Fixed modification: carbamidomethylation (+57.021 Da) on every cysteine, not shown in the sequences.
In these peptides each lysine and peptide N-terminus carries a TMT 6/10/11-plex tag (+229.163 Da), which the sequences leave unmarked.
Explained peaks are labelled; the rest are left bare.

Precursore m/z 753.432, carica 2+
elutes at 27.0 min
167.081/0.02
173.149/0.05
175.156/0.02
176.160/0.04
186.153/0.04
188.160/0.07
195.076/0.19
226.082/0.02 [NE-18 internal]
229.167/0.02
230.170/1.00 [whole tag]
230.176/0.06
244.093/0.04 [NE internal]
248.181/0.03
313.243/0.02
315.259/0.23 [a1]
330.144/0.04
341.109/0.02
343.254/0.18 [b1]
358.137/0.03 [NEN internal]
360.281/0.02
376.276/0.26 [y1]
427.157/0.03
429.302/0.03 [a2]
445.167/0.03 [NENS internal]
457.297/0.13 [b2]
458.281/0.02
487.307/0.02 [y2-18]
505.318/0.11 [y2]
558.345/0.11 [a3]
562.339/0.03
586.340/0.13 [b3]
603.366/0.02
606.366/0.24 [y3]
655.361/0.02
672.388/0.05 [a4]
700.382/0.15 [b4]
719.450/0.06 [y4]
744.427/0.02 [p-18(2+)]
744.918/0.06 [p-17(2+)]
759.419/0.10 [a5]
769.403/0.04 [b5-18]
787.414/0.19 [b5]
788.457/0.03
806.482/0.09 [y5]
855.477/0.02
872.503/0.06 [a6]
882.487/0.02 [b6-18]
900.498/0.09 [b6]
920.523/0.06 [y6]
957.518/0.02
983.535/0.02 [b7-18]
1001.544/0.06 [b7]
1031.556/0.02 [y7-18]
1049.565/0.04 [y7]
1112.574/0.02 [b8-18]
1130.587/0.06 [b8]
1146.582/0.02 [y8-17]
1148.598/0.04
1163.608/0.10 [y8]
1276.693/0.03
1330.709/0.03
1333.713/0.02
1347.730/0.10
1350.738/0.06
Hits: {"INENSITEK": "99%"}
Formula: C59[13C]8H114N14[15N]2O22
Monoisotopic mass: 1504.8503 Da
Backbone bonds with an ion: 8 of 8
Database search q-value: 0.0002
Neutral mass: 1504.849 Da
Residues whose order the peaks leave open: none

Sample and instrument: Sample origin: Rattus norvegicus. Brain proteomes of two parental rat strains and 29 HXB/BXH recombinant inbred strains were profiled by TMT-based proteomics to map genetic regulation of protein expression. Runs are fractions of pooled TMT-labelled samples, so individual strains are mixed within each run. Sample details: material: whole brain. The enzyme used for digestion was trypsin. Acquired on Orbitrap Fusion with HCD.